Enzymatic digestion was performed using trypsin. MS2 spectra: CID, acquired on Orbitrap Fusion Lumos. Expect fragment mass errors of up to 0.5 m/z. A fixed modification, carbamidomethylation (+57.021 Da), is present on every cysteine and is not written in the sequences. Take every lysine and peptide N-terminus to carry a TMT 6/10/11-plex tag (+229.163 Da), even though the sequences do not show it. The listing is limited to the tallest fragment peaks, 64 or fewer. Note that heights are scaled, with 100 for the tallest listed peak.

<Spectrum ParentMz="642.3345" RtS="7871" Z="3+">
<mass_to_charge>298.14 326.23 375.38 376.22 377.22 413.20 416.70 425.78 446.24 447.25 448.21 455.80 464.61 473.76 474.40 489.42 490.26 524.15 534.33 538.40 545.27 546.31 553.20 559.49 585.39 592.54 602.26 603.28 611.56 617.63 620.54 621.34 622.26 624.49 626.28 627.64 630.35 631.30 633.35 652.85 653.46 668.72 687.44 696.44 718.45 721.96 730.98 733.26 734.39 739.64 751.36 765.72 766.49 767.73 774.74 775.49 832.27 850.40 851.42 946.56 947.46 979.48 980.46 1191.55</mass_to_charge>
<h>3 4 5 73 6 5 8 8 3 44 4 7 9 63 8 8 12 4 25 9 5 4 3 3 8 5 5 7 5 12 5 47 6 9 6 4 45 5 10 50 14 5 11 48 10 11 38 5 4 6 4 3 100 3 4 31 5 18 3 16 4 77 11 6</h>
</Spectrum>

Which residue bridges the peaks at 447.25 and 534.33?
The separation is 87.08, consistent with serine (S) at residue mass 87.03.

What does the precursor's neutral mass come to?
It is 1923.982 Da, since (m/z − 1.00728) × 3 gives that value.

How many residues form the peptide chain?
Residues: 14.

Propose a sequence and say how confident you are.
DTMSSVEPDISSAK - high

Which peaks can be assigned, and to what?
  766.49 b13-H2O++
  979.48 b7
  376.22 y1
  473.76 y7++
  652.85 b10++
  696.44 b11++
  621.34 y4
  447.25 y2
  730.98 b12-H2O++
  775.49 b13++
  534.33 y3
  850.40 b6
  946.56 y7
  490.26 b7++
  980.46 b7 isotope
  687.44 b11-H2O++
  538.40 y8++
  603.28 y4-H2O
  377.22 y1 isotope
  622.26 y4 isotope
  1191.55 b9
  733.26 b5-H2O
  751.36 b5
  448.21 y2 isotope
  947.46 y7 isotope
  851.42 b6 isotope
  446.24 b2

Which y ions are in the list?
y1, y2, y3, y4, y7 and y8.